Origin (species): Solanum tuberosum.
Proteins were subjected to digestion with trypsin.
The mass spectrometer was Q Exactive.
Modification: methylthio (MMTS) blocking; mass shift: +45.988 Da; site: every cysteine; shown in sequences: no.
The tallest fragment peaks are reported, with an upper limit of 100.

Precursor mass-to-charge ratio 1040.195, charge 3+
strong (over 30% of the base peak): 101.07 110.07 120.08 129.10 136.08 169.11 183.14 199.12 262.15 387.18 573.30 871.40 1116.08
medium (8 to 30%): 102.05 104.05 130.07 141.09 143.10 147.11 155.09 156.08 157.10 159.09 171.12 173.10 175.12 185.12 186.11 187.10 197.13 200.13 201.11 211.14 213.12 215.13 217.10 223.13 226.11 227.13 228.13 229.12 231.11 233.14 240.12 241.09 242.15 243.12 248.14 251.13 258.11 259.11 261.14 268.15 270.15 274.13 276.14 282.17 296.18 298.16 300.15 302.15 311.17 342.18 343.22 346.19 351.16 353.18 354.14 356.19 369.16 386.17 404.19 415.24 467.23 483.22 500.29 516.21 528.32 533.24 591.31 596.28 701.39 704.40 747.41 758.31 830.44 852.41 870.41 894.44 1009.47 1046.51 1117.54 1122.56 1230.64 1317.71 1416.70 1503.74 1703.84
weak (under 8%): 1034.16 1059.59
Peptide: QFQEQNLPGFLLSLSGELASEEKPVDSR
Confidence: 99%
PTMs: none
Elemental formula: C137H216N36O47
Monoisotopic mass: 3117.5619 Da
Share of listed intensity explained: 37%
Order not shown by the fragments: Q1-F2, Q5-L7, P8-L12, S13-L14, G16-E17, S20-E21, P24-D26
Assignments: a1 (101.07), imm F (120.08), y1 (175.12), a2 (248.14), b2-NH3 (259.11), y2 (262.15), b2 (276.14), internal PGF (302.15), b3 (404.19), internal LPGF (415.24), b4-NH3 (516.21), internal PGFLL (528.32), b4 (533.24), y5 (573.30), y6 (701.39), b6-NH3 (758.31), y7 (830.44), y16^2 (852.41), b7-H2O (870.41), b7-NH3 (871.40), y9 (1046.51), y21^2 (1116.08), y10 (1117.54), y11 (1230.64), y13 (1416.70), y14 (1503.74), y16 (1703.84)